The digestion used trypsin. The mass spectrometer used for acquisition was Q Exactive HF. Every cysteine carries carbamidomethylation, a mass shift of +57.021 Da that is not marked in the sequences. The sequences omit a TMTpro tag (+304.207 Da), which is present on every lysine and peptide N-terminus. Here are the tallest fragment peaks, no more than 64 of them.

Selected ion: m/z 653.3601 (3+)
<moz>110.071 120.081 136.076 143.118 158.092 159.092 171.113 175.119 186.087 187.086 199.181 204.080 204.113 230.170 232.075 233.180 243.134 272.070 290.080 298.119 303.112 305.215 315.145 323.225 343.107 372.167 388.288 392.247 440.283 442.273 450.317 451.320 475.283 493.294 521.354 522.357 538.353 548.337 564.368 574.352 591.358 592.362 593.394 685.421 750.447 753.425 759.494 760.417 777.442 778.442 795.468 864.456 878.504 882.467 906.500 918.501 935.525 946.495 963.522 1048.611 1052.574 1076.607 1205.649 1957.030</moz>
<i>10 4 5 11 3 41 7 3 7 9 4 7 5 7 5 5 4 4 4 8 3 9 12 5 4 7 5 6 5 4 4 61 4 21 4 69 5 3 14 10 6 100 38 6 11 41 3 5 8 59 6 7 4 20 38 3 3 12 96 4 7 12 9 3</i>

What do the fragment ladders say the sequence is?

Precursor record: m/z 653.3601 | charge 3+ | neutral mass 1957.058 Da.

y series read C-terminus first; origin at water plus a proton (19.018):
y1 451.320: +432.302 = K(+304.21)
y2 522.357: +71.037 = A
y3 593.394: +71.037 = A
y4 753.425: +160.031 = C(+57.02)
y5 882.467: +129.042 = E
y7 1052.574: +170.107 = a mass that would fit A + V, or G + L/I
Intact peptide (MH+) less the final y ion: 905.49 = a gap, left open

b series, N-terminal end first, starting from the mass of a proton (1.007):
b1 392.247: +391.240 = S with the terminal +304.21
b2 493.294: +101.047 = T
b3 592.362: +99.068 = V
b4 778.442: +186.080 = W
b5 906.500: +128.058 = Q
b6 963.522: +57.022 = G
b7 1076.607: +113.085 = L/I
b8 1205.649: +129.042 = E

The spectrum matches STVWQGLECAAK, whose calculated mass is 1957.059 Da. Note that the steps do not separate L from I.

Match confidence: confident
Interpreted peaks:
- 143.118: int. GL-CO
- 158.092: int. QG-CO
- 159.092: immonium W
- 171.113: int. GL
- 186.087: int. QG
- 204.080: int. CA-CO
- 232.075: int. CA
- 243.134: int. LE
- 272.070: int. EC-H2O
- 290.080: int. EC
- 303.112: int. CAA
- 305.215: whole tag
- 315.145: int. WQ
- 372.167: int. WQG
- 392.247: b1
- 451.320: y1
- 475.283: b2-H2O
- 493.294: b2
- 522.357: y2
- 564.368: a3
- 574.352: b3-H2O
- 592.362: b3
- 593.394: y3
- 750.447: a4
- 753.425: y4
- 778.442: b4
- 864.456: y5-H2O
- 878.504: a5
- 882.467: y5
- 906.500: b5
- 935.525: a6
- 946.495: b6-NH3
- 963.522: b6
- 1048.611: a7
- 1052.574: y7
- 1076.607: b7
- 1205.649: b8